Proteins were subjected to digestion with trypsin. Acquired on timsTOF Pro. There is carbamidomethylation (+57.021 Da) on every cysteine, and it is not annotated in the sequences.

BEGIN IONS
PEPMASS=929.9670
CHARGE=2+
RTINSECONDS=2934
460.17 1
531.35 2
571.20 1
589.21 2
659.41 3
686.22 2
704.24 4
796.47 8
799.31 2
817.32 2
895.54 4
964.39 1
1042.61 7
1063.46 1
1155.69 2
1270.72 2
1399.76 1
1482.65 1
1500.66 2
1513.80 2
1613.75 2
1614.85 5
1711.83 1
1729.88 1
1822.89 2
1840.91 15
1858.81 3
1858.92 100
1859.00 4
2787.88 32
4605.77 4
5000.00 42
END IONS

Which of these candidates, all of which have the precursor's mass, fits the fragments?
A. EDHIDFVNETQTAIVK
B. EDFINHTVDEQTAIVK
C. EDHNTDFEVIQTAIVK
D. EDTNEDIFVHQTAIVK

The answer is EDTNEDIFVHQTAIVK, option D. Count of matched b and y ions: 6 for A, 6 for B, 6 for C and 19 for D.

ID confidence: 0.99
Fragment ions: 460.17 (b4), 531.35 (y5), 571.20 (b5-H2O), 589.21 (b5), 659.41 (y6), 686.22 (b6-H2O), 704.24 (b6), 796.47 (y7), 799.31 (b7-H2O), 817.32 (b7), 895.54 (y8), 964.39 (b8), 1042.61 (y9), 1063.46 (b9), 1155.69 (y10), 1270.72 (y11), 1399.76 (y12), 1482.65 (b13-H2O), 1500.66 (b13), 1513.80 (y13), 1613.75 (b14), 1614.85 (y14), 1729.88 (y15), 1858.92 (p)